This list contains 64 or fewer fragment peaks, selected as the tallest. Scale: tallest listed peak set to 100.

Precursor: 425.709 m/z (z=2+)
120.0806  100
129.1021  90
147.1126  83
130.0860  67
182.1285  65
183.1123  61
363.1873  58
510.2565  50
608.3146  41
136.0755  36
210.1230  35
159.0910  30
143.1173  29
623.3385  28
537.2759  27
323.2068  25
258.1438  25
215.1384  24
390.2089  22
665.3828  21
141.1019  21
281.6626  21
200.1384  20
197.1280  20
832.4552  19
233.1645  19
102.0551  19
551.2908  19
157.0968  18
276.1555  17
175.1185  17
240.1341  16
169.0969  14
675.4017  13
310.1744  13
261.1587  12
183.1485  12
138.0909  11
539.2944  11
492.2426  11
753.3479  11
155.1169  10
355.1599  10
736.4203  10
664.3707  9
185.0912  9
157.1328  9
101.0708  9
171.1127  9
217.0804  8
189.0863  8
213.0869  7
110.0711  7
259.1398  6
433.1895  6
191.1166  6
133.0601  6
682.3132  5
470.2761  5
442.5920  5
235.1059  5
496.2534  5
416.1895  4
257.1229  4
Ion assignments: 147.1126 [y1 +K]; 310.1744 [y2 +Y]; 496.2534 [y3 +W]; 682.3132 [y5 +AD]; 753.3479 [y6 +A]; 169.0969 [b2 +PA]; 240.1341 [b3 +A]; 355.1599 [b4 +D]; 129.1021 [y1-H2O]; 130.0860 [y1-NH3]; 141.1019 [a2]; 136.0755 [imm(Y)]; 159.0910 [imm(W)]
Top candidate: PAADWYK (confident, 99%)
Calculated mass: 849.4021 Da | Share of listed intensity explained: 28% | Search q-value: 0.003 | Protein match: Lipoprotein (HMPREF9195_00249, A0AA87NRG9) | Order not fixed by the main ion series: none

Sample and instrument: Conditions of this sample: material: cell pellet. The sample was digested using trypsin. Tandem mass spectra were obtained on Q Exactive.